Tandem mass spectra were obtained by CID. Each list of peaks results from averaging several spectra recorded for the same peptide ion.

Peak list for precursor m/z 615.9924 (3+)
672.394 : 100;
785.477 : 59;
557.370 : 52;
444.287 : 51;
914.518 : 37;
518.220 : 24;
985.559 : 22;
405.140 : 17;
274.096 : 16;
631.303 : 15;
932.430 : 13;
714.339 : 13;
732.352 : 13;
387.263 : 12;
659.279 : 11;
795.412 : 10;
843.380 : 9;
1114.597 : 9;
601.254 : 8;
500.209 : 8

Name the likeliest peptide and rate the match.
SADMLLTEAELDLGLVR (confidence 99%)

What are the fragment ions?
274.096 b3, 387.263 y3, 405.140 b4, 444.287 y4, 500.209 b5-H2O, 518.220 b5, 557.370 y5, 631.303 b6, 672.394 y6, 714.339 b7-H2O, 732.352 b7, 785.477 y7, 843.380 b8-H2O, 914.518 y8, 932.430 b9, 985.559 y9, 1114.597 y10

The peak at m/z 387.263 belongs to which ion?
The peak at m/z 387.263 is y3: the last 3 residues (LVR), charge 1+.

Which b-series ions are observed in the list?
b3, b4, b5, b6, b7 and b9.

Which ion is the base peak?
What appears at m/z 672.394 is y6, namely the last 6 residues (DLGLVR), charge 1+.